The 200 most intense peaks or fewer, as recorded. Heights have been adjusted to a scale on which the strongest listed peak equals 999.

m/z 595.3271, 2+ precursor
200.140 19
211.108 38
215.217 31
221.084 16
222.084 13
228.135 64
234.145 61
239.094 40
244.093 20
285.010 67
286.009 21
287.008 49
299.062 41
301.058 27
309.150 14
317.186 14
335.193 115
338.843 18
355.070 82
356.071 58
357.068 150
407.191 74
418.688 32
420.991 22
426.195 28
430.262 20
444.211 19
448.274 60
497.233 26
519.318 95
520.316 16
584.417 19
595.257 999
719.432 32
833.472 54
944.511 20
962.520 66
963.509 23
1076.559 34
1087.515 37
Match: LNENK(+72.02)ALTSK
Reliability: highly likely, 90%
Formula: C50H88N14O19; Monoisotopic mass: 1188.6350 Da; Backbone bonds with an ion: 8 of 9; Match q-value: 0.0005; Taxon: Homo sapiens; Measured neutral mass: 1188.640 Da; Order taken from the database: S9-K10
Interpreted peaks:
a2: 200.140
b2-17: 211.108
b2: 228.135
y2: 234.145
int. NE: 244.093
y3-18: 317.186
y3: 335.193
int. ENK(+72.02): 444.211
y4: 448.274
y5: 519.318
y6: 719.432
y7: 833.472
y8-18: 944.511
y8: 962.520
y9: 1076.559

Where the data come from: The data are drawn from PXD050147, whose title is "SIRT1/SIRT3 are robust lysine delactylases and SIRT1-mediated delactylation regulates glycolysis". The sample material stems from Homo sapiens. The study asks whether the sirtuins SIRT1 and SIRT3 remove lysine lactylation (Kla) and which proteins they target. Proteins from wild-type, SIRT1 knockout and SIRT3 knockout HepG2 cells were digested, and lactylated or acetylated peptides were enriched with pan-specific antibodies and quantified. The sample: strain: HepG2; material: cells; health: hepatoblastoma; genotype: SIRT1 knockout; extract: lysine lactylation peptide enrichment (pan anti-Kla). The protein sample was treated with trypsin for digestion. Instrument: Q Exactive HF, HCD.